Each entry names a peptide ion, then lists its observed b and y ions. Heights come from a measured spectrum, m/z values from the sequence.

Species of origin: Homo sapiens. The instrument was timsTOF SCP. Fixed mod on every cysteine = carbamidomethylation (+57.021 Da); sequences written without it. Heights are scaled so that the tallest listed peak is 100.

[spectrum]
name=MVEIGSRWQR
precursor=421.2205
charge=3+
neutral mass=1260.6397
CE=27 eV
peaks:
- 516.273; 100.0 <y8++>
- 565.807; 77.1 <y9++>
- 773.397; 37.5 <b7>
- 395.209; 23.3 <y6++>
- 544.271; 17.1 <b9++>
- 489.257; 16.7 <y3>
- 451.751; 14.3 <y7++>
- 902.495; 13.1 <y7>
- 231.116; 13.0 <b2>
- 617.296; 10.0 <b6>
- 789.411; 9.0 <y6>

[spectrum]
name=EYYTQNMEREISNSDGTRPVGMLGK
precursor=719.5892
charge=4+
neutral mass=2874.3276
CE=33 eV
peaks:
- 505.280; 100.0 <y5>
- 766.398; 89.7 <y15++>
- 608.259; 77.8 <b9++>
- 456.177; 74.4 <b3>
- 293.113; 72.7 <b2>
- 709.856; 68.4 <y14++>
- 317.218; 52.1 <y3>

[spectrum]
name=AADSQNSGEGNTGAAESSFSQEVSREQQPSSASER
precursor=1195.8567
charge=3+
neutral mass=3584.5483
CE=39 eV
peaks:
- 795.379; 100.0 <y14++>
- 1331.546; 90.1 <b15>
- 1227.560; 88.3 <y23++>
- 1132.450; 68.5 <b12>
- 861.406; 61.3 <y8>
- 1278.084; 60.4 <y24++>
- 587.242; 45.0 <b6>
- 1456.648; 36.9 <y28++>
- 733.348; 28.8 <y7>